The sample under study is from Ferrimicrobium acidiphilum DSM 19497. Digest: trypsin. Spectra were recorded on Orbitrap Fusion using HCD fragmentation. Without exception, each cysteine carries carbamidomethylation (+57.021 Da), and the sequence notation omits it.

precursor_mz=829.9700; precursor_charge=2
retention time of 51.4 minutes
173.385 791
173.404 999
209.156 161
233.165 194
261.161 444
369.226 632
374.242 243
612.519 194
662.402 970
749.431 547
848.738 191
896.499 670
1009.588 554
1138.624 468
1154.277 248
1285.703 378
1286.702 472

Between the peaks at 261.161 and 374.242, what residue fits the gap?
The gap comes to 113.081. The residue that fits is leucine or isoleucine (L/I), residue mass 113.084.

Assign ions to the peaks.
y3 = 369.23, y6 = 662.40, y7 = 749.43, y8 = 896.50, y9 = 1009.59, y10 = 1138.62, y11 = 1285.70, b2 = 261.16, b3 = 374.24, a2 = 233.17, y11 13C = 1286.70

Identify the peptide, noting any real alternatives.
FLLFELFSPPVPPR
Posterior probability: 99%

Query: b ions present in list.
b2 and b3.

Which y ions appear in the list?
y3, y6, y7, y8, y9, y10 and y11.